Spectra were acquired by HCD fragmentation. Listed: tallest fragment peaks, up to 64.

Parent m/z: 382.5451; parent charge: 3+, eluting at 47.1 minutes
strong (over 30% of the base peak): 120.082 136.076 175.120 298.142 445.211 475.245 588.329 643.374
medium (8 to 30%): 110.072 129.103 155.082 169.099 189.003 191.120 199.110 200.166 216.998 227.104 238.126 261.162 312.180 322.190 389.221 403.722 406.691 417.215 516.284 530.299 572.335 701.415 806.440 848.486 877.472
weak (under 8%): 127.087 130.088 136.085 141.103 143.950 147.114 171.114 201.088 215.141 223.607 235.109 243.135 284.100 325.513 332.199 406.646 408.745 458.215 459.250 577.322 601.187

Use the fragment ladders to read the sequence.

Since the precursor at m/z 382.5451 has charge 3+, its neutral mass is 1144.613 Da.

y ions, from the C-terminus, starting at water plus a proton (19.018):
y1 175.120: +156.102 = R
y2 312.180: +137.060 = H
y3 475.245: +163.065 = Y
y4 588.329: +113.084 = L/I
y5 701.415: +113.086 = L/I
y6 848.486: +147.071 = F
Remaining mass between the last y ion and MH+: 297.13 = a gap (residues unknown)

The b-ion series, read from the N-terminus, with a start of 1.007 (one proton):
b2 227.104: +226.097 = a gap consistent with E + P
b3 298.142: +71.038 = A
b4 445.211: +147.069 = F

Reading, N- to C-terminus: (226.097 Da)AFLLYHR (unresolved stretches are given as masses). Each L may be isoleucine.

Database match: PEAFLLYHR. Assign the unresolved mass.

PE accounts for the 226.097 gap (calc. 226.095).
Total: 1144.603 Da calculated, 1144.613 Da from the precursor.

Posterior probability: 99%
Peak annotations: 110.072 (immonium H), 120.082 (immonium F), 136.076 (immonium Y), 175.120 (y1), 199.110 (a2), 201.088 (internal EA), 227.104 (b2), 238.126 (y3++), 261.162 (internal FL), 298.142 (b3), 312.180 (y2), 332.199 (internal AFL), 417.215 (a4), 445.211 (b4), 458.215 (y3-NH3), 475.245 (y3), 588.329 (y4), 701.415 (y5), 848.486 (y6)